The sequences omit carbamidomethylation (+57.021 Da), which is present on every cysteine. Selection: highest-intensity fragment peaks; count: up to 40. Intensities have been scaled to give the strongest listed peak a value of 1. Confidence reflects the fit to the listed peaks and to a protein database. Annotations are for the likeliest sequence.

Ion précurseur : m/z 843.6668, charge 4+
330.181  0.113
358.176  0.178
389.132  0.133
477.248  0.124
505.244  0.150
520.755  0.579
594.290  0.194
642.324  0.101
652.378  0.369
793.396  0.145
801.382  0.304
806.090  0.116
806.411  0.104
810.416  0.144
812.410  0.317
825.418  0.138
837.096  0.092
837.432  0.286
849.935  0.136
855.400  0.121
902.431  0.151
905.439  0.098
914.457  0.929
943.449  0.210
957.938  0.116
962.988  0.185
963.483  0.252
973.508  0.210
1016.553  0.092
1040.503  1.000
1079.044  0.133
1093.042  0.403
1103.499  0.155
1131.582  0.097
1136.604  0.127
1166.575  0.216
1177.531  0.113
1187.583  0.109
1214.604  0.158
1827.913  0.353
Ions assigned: [(358.176, "internal PPY"), (389.132, "internal PMC"), (505.244, "internal PPYF"), (520.755, "y9^2+"), (594.290, "y10^2+"), (642.324, "b17^3+"), (652.378, "y6"), (793.396, "b14^2+"), (812.410, "y7"), (849.935, "b15^2+"), (914.457, "b16^2+"), (943.449, "y8"), (962.988, "b17^2+"), (963.483, "b17^2+ iso1"), (973.508, "b8"), (1040.503, "y9"), (1093.042, "b19^2+"), (1166.575, "b20^2+"), (1187.583, "y10"), (1827.913, "b16")]
Candidates, best first:
1. ERPQVLSYPGTGHYIEPPYFPMCPASLHK [high, 90%]
Elemental formula: C155H227N39O42S2
Calculated mass: 3370.6267 Da
Mass error: +3.4 ppm
Share of listed intensity explained: 69%
Bonds covered: 10 of 28
Protein match: Peroxisomal succinyl-coenzyme A thioesterase (Acot4, Q8BWN8)
Taxon: Mus musculus
Residues whose order the peaks leave open: E1-Y8, P9-Y14, P18-Y19, P24-K29

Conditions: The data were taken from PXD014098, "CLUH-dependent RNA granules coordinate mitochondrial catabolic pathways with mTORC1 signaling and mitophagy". Organism of origin: Mus musculus. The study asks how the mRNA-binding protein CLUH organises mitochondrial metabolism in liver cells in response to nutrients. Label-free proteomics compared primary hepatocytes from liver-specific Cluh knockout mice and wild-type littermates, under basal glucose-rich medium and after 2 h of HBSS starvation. Experimental condition: material: primary hepatocytes; genotype: liver-specific Cluh knockout. For digestion, trypsin was used. Spectra were recorded on Q Exactive using HCD fragmentation.